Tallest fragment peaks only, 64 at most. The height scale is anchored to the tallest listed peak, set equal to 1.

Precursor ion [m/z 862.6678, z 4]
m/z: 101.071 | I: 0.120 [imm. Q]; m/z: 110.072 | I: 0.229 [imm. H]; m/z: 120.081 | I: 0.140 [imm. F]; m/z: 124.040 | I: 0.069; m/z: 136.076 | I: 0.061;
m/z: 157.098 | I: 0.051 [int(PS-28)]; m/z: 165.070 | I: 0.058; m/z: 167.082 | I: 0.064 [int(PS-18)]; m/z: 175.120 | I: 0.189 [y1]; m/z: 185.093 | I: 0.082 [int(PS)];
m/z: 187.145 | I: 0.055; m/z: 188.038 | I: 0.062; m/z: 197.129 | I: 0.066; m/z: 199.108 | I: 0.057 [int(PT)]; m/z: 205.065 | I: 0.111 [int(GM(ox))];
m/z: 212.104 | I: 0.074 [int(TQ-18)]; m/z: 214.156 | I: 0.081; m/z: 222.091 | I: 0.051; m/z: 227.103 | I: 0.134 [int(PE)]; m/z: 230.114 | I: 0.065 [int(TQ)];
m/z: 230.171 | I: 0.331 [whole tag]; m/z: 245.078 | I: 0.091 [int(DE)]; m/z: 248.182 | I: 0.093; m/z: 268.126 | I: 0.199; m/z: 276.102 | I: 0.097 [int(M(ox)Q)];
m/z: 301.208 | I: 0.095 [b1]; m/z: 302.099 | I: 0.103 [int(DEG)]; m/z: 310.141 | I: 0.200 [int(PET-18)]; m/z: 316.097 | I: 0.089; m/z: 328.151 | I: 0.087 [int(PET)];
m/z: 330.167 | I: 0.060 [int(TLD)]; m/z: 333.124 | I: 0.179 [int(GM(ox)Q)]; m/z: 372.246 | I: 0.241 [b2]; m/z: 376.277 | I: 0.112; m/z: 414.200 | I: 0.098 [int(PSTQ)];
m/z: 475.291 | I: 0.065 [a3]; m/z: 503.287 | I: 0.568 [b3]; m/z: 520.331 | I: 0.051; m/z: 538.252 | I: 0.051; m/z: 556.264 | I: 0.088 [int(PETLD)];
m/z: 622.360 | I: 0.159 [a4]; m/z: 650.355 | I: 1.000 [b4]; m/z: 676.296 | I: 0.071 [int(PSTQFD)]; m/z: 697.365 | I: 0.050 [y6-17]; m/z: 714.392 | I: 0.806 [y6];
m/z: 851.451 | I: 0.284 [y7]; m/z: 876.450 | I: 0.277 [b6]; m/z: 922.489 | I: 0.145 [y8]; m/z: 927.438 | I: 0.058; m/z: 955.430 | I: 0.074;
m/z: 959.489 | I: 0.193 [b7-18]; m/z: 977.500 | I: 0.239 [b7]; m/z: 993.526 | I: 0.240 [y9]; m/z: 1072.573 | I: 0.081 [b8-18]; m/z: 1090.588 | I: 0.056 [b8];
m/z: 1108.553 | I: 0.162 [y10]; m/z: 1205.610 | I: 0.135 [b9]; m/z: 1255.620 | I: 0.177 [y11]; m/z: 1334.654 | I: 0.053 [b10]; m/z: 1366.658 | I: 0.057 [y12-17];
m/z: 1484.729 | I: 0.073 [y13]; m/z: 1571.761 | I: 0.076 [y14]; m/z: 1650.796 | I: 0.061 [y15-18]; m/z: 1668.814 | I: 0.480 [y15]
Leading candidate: (tmt)-AAMFPETLDEGM(ox)QIPSTQFDAAHPTNVQR
Confidence: 0.99
Molecular formula: C146[13C]4H232N39[15N]O49S2
Calculated monoisotopic mass: 3446.6438 Da
Precursor mass error: -0.5 ppm
Matched intensity: 87%
Bond coverage: 19 of 28
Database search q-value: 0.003
From protein: Catenin beta-1 (CTNNB1, P35222)
Location: 96-124
Order not fixed by the main ion series: P5-E6, G11-I14, T17-Q18, P24-Q28

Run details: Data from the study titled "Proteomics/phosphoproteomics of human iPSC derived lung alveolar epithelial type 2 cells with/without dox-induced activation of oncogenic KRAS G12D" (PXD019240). Sample from Homo sapiens. Conditions of this sample: strain: iPSC line with NKX2-1 GFP and SFTPC tdTomato reporters; material: iPSC-derived alveolar epithelial type 2 cells; genotype: doxycycline-inducible KRAS G12D in AAVS1; extract: whole proteome; tmt mix: doxycycline vs vehicle. Proteins were subjected to digestion with trypsin. MS/MS acquired on Q Exactive HF-X. Processing: isotope clusters collapsed and converted to charge 1; other peaks left as measured.